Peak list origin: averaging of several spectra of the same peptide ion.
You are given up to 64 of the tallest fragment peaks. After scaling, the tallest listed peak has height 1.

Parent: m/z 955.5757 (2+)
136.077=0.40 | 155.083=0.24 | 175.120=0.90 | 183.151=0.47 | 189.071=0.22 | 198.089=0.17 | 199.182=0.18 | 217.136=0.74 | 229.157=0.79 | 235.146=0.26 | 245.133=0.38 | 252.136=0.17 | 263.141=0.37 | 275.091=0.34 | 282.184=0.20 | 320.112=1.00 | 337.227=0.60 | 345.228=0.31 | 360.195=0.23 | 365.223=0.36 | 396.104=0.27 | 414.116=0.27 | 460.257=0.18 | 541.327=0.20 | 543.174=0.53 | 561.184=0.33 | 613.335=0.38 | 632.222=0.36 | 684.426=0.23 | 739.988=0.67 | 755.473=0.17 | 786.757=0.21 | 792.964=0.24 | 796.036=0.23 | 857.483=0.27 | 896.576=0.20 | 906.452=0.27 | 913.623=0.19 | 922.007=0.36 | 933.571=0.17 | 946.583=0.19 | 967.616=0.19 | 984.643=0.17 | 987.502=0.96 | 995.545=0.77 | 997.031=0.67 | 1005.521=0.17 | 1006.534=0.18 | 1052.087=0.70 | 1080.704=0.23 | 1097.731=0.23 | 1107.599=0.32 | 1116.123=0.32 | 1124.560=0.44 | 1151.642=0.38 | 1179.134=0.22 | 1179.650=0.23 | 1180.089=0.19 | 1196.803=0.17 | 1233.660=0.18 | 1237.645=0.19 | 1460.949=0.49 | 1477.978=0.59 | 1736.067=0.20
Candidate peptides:
1. GMMLPLAVLAGLTVLVRR (very likely, 90%)
Modified residues: none
Calculated monoisotopic mass: 1909.1369 Da
Explained intensity: 24%
Protein match: Hydrogenase-2 operon protein HybA (hybA, P0AAJ8)
Residues: 296-313
Protein's organism: Escherichia coli
Explained peaks: b3 320.112, y1 175.120, y14 1477.978, y14-17 1460.949, y10-17 1080.704, y15(2+) 796.036, y10 1097.731, b2 189.071, b17 1736.067, y8-17 896.576, internal PLA 282.184, precursor-18(2+) 946.583, y9-17 967.616, y8 913.623, y11 1196.803, y9 984.643

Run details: The specimen is from Escherichia coli. Fragmentation by HCD.